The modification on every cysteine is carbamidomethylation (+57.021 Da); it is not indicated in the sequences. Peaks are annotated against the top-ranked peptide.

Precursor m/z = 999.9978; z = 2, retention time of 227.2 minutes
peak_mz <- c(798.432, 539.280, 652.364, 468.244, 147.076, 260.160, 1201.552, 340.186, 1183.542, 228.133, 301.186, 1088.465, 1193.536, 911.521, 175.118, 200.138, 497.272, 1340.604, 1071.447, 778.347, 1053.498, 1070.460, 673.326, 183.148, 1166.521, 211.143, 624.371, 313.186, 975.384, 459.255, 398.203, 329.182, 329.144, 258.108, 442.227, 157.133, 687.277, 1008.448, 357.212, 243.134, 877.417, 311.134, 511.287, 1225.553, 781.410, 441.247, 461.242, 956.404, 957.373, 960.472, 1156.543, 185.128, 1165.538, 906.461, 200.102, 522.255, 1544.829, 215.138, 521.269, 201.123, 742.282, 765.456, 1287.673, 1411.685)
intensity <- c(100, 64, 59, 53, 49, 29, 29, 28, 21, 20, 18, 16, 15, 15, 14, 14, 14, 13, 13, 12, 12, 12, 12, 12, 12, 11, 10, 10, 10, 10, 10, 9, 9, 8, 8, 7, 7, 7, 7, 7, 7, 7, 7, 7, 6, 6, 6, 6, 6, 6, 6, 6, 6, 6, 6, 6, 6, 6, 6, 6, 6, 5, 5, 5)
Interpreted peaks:
y1 +Q	147.076
y2 +I	260.160
y4 +QA	459.255
y7 +PLE	798.432
y8 +L	911.521
b2 +NL	228.133
b3 +T	329.182
b9	975.384
b10 +L	1088.465
b11 +L	1201.552
b13 +PL	1411.685
y2-17	243.134
y3-18	313.186
y4-17	442.227
y7-17	781.410
b4-18	398.203
b5-18	497.272
b9-18	957.373
b10-18	1070.460
b10-17	1071.447
b11-18	1183.542
a2	200.138
a3	301.186
internal-AI-28	157.133
internal-LP-28	183.148
internal-AI	185.128
internal-QA	200.102
internal-LP	211.143
internal-LT	215.138
internal-EQ	258.108
internal-EQA-18	311.134
internal-EQA	329.144
internal-PLE	340.186
internal-PLEQ	468.244
internal-PLEQA	539.280
internal-PLEQAI	652.364
Putative peptide: NLTSVDDDDLLPLEQAIQ, probability 99%
PTMs: none | Molecular formula: C85H139N21O34 | Observed mass: 1997.981 Da | Stretches of unproven order: N1-L2, S4-D9, P12-L13, Q15-A16

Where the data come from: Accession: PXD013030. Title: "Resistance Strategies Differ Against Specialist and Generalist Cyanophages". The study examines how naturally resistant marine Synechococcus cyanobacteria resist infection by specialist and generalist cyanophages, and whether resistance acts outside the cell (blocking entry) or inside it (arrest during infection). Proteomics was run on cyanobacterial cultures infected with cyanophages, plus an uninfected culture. The sample: organism: Synechococcus; treatment: cyanophage infection. Proteins were subjected to digestion with trypsin. Setup: Q Exactive, HCD.